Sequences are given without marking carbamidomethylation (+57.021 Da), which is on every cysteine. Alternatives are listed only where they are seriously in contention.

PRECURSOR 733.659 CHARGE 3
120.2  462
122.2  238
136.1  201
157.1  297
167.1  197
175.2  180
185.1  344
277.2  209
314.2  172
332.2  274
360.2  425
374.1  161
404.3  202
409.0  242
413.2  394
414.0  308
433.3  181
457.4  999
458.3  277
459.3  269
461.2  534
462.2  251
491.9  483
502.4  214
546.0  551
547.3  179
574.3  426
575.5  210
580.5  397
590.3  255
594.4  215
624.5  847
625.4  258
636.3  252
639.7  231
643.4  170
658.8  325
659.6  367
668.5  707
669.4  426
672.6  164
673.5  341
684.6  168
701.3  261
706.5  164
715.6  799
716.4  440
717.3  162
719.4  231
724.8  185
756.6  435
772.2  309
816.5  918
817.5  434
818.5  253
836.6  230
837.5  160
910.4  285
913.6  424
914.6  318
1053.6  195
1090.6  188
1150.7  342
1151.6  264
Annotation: 175.2 = y_1 +R, 360.2 = y_3 +GQ, 459.3 = y_4 +V, 590.3 = y_5 +M, 719.4 = y_6 +E, 816.5 = y_7 +P, 409.0 = y_7++, 913.6 = y_8 +P, 457.4 = y_8++, 673.5 = y_12++, 185.1 = b_2 +SP, 332.2 = b_3 +F, 461.2 = b_4 +E, 574.3 = b_5 +I, 491.9 = y_9-H3PO4++, 1053.6 = y_10-H3PO4, 167.1 = b_2-H2O, 314.2 = b_3-H2O, 643.4 = b_12-H3PO4++, 433.3 = a_4, 157.1 = a_2 or y_1-H2O, 624.5 = y_12-H3PO4++ or y_11++, 120.2 = F immonium, 575.5 = b_5 M+1, 817.5 = y_7 M+1, 914.6 = y_8 M+1
Putative peptide: SPFEIIS(ph)PPAS(ph)PPEMVGQR
Confidence in the match: 0.98
Share of listed intensity explained: 47%
Neutral mass: 2197.955 Da

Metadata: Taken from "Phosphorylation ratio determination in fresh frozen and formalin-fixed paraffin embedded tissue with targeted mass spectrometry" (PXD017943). Species: Homo sapiens. Sample details: material: formalin-fixed paraffin-embedded brain tissue; clinical group: normal brain. The instrument used was Orbitrap Fusion Lumos. Fragment m/z values are accurate only to about 0.5.